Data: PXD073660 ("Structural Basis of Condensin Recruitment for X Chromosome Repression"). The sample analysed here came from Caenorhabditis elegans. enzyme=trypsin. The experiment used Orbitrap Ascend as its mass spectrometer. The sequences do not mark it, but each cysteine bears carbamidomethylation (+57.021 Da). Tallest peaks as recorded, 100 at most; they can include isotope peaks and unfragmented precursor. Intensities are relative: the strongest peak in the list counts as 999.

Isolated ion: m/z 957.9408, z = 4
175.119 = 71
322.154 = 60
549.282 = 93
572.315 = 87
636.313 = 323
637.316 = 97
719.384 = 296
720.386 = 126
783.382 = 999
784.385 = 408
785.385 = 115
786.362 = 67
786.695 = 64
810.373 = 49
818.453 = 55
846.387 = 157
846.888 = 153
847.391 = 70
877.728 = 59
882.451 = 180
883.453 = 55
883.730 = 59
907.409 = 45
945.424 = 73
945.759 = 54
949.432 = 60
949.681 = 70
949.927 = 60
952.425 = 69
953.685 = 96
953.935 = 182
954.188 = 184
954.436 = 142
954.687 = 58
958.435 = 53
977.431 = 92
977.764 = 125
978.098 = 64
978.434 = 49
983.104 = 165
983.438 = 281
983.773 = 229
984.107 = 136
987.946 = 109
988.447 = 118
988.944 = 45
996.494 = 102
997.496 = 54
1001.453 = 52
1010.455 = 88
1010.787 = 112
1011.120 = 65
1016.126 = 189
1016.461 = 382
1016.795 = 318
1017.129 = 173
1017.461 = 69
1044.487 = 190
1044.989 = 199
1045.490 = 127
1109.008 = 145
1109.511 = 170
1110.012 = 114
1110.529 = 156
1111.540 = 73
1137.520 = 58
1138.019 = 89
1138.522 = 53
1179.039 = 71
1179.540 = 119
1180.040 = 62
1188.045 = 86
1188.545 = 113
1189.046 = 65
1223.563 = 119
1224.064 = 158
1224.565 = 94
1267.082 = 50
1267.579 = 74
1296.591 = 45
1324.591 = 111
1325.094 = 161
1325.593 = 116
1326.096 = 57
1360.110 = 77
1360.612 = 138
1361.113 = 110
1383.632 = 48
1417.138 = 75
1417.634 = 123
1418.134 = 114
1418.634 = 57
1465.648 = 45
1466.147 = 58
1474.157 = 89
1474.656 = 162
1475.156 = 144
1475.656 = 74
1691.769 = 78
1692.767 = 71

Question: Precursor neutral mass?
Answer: 3827.734 Da, obtained as 4 × (m/z − 1.00728).

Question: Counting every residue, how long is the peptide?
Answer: It contains 33 residues.

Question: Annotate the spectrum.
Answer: 175.12 is y1, 322.15 is y2, 549.28 is y4, 636.31 is y5, 783.38 is y6, 882.45 is y7, 996.49 is y8, 1110.53 is y9, 1296.59 is y11, 1383.63 is y12, 1691.77 is b13, 846.39 is b13²⁺, 952.43 is b15²⁺, 987.95 is b16²⁺, 1044.49 is b17²⁺, 1109.01 is b18²⁺, 1137.52 is b19²⁺, 1188.05 is b20²⁺, 1223.56 is b21²⁺, 1267.08 is b22²⁺, 1324.59 is b23²⁺, 1360.11 is b24²⁺, 1417.14 is b25²⁺, 1474.16 is b26²⁺, 983.10 is b26³⁺, 1016.13 is b27³⁺, 572.32 is y5-CH4SO, 719.38 is y6-CH4SO, 818.45 is y7-CH4SO, 1179.04 is b20-H2O²⁺, 1179.54 is b20-NH3²⁺, 1465.65 is b26-NH3²⁺, 953.69 is p-NH3⁴⁺, 637.32 is y5 13C, 720.39 is y6-CH4SO 13C, 784.39 is y6 13C, 785.39 is y6 13C2, 846.89 is b13²⁺ 13C, 847.39 is b13²⁺ 13C2, 883.45 is y7 13C, 953.94 is p-NH3⁴⁺ 13C, 954.19 is p-NH3⁴⁺ 13C2, 954.44 is p-NH3⁴⁺ 13C3, 983.44 is b26³⁺ 13C, 983.77 is b26³⁺ 13C2, 984.11 is b26³⁺ 13C3, 988.45 is b16²⁺ 13C, 988.94 is b16²⁺ 13C2, 997.50 is y8 13C, 1016.46 is b27³⁺ 13C, 1016.80 is b27³⁺ 13C2, 1017.13 is b27³⁺ 13C3, 1044.99 is b17²⁺ 13C, 1045.49 is b17²⁺ 13C2, 1109.51 is b18²⁺ 13C, 1110.01 is b18²⁺ 13C2, 1111.54 is y9 13C, 1138.02 is b19²⁺ 13C, 1138.52 is b19²⁺ 13C2, 1180.04 is b20-NH3²⁺ 13C, 1188.55 is b20²⁺ 13C, 1189.05 is b20²⁺ 13C2, 1224.06 is b21²⁺ 13C, 1224.57 is b21²⁺ 13C2, 1267.58 is b22²⁺ 13C, 1325.09 is b23²⁺ 13C, 1325.59 is b23²⁺ 13C2, 1326.10 is b23²⁺ 13C3, 1360.61 is b24²⁺ 13C, 1361.11 is b24²⁺ 13C2, 1417.63 is b25²⁺ 13C, 1418.13 is b25²⁺ 13C2, 1418.63 is b25²⁺ 13C3, 1466.15 is b26-NH3²⁺ 13C, 1474.66 is b26²⁺ 13C, 1475.16 is b26²⁺ 13C2, 1475.66 is b26²⁺ 13C3, 1692.77 is b13 13C

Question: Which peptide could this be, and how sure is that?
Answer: IEDQDEFWKRTQDPDAIEGTASDANNVFSNLM(+15.99)R
Match probability: 0.99

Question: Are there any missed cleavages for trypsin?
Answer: Missed cleavage count: 2; located after K9 and R10.

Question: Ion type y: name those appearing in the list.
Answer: y1, y2, y4, y5, y6, y7, y8, y9, y11 and y12.

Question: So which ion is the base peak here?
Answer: It is y6 at m/z 783.382: the last 6 residues (FSNLMR), charge 1+.

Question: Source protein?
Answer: Condensin complex subunit dpy-26 (dpy-26, G5EGE9), residues 1198 to 1230.